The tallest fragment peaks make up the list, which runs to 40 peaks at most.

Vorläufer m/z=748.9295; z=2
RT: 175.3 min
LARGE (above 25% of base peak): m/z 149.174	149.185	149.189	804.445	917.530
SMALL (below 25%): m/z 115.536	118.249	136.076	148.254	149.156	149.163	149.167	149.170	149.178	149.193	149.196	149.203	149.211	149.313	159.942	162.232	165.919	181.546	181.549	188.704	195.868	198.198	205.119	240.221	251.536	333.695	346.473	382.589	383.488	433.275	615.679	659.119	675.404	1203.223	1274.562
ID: [TMTpro]-QIEELYLVSV (99%)
Mods: a TMTpro tag on the N-terminus | Chemical formula: C63[13C]7H114N12[15N]2O21 | Monoisotopic mass: 1495.8459 Da | Precursor error: -0.9 ppm | Bonds covered: 5 of 9 | Protein match: Long-chain-fatty-acid--CoA ligase 6 (Acsl6, Q91WC3) | Location: 688-697 | Protein's organism: Mus musculus | Measured neutral mass: 1495.844 Da
What each peak is: 136.076 immonium Y | 205.119 y2 | 433.275 b1 | 675.404 b3 | 804.445 b4 | 917.530 b5

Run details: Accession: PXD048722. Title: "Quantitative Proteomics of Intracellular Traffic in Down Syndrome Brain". Biological source: Mus musculus. Cortex synaptic (Triton-insoluble) fraction; urea/thiourea extraction, barocycler trypsin digestion, TMTpro 16plex labelling, high-pH reversed-phase fractionation with concatenation; nanoLC C18 on Orbitrap Eclipse with FAIMS (CV -45/-60/-75), HCD MS2. Sample conditions: strain: Ts65Dn x B6C3F1 offspring; material: cerebral cortex synaptic fraction; extract: Triton-insoluble synaptic fraction. Proteolytic enzyme: trypsin.